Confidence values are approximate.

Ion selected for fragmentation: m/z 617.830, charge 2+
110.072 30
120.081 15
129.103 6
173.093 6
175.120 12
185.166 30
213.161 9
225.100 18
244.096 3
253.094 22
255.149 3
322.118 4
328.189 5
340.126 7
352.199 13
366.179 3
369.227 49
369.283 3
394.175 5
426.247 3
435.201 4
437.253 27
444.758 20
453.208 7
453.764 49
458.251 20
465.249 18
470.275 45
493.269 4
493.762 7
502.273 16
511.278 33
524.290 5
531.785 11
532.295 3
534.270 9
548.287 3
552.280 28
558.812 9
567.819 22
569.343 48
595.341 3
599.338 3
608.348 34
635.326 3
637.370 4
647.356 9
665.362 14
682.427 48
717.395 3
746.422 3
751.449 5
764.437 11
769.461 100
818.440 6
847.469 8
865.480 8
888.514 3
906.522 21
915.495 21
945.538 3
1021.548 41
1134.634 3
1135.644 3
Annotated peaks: y6 (717.395), y7 +T (818.440), y8 +P (915.495), y8++ (458.251), y9++ +F (531.785), b2 +TA (173.093), y1-H2O (129.103), imm F (120.081)
Matches:
#1 TAFPTDDALRK - fairly confident
Calculated monoisotopic mass: 1233.6354 Da; Matched intensity: 9%; Bond coverage: 4 of 10; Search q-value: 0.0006; Measured neutral mass: 1233.645 Da; Stretches of unproven order: T1-A2, D6-K11
Apparently also in the isolation window: VLDHSLVTPPR, charge 2, m/z 617.35; its peaks: y1 (175.120), b2 (213.161), b3 (328.189), y3 (369.227), b4 (465.249), y4 (470.275), b5 (552.280), y5 (569.343), b6 (665.362), y6 (682.427), b7 (764.437), y7 (769.461), b8 (865.480), y8 (906.522), y9 (1021.548), y10 (1134.634)

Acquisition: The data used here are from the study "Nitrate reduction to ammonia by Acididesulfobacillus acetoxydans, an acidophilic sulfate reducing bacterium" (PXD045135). The sample derives from Acididesulfobacillus acetoxydans. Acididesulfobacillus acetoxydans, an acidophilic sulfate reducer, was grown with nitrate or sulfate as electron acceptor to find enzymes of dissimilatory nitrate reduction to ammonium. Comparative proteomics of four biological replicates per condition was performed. The sample: strain: DSM 29876; material: cells; medium: anoxic basal medium with glycerol and yeast extract; time: mid-exponential phase; treatment: nitrate as electron acceptor (20 mM nitrate). The digesting enzyme was trypsin. Instrument used: Orbitrap Exploris 480. Fragmentation used: HCD.